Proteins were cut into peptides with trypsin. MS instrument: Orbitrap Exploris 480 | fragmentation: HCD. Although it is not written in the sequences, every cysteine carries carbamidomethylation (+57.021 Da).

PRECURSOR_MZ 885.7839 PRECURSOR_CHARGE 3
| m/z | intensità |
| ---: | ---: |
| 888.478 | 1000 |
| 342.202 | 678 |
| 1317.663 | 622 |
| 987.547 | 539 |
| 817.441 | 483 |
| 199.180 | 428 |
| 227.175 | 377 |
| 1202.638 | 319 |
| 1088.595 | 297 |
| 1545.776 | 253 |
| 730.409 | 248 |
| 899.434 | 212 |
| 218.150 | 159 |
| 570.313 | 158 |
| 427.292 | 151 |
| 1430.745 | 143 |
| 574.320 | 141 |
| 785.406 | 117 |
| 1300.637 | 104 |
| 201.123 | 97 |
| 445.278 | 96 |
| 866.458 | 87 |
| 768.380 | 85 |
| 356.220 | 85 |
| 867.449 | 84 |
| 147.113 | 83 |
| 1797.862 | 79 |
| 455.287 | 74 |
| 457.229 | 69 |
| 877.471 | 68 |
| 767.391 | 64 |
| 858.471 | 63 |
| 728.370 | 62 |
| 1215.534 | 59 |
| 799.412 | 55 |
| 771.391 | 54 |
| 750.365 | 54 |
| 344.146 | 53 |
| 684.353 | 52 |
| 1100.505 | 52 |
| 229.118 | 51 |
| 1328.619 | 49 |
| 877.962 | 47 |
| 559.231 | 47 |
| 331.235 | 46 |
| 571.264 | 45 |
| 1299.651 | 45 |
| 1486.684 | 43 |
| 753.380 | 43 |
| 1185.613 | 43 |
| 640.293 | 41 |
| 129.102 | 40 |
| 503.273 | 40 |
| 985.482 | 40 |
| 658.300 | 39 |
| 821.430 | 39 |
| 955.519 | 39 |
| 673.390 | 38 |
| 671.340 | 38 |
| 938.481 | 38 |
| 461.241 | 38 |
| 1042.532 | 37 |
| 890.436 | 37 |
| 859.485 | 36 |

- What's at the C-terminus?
  Lysine, K.

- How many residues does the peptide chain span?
  26 residues in total.

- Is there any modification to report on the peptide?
  No, nothing to report.

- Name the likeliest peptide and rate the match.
  1) ILEFAGNIPLTGTLDDADASAQAHSK, 99%

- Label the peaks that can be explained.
  129.102 y1-H2O, 147.113 y1, 199.180 a2, 227.175 b2, 344.146 int(LDD), 356.220 b3, 461.241 int(LEFA), 574.320 b5, 728.370 y7, 799.412 y8, 858.471 b8, 890.436 y18-H2O++, 899.434 y18++, 938.481 b9-NH3, 955.519 b9, 985.482 y10, 1100.505 y11, 1215.534 y12, 1328.619 y13, 1486.684 y15, 1797.862 y18
Looks chimeric with: LLDIDNTVASGVENIAK, 2+, precursor 886.48. Ions: 218.150 y2, 331.235 y3, 342.202 b3, 445.278 y4, 455.287 b4, 570.313 b5, 673.390 y6, 730.409 y7, 785.406 b7, 817.441 y8, 888.478 y9, 987.547 y10, 1088.595 y11, 1202.638 y12, 1317.663 y13, 1430.745 y14, 1545.776 y15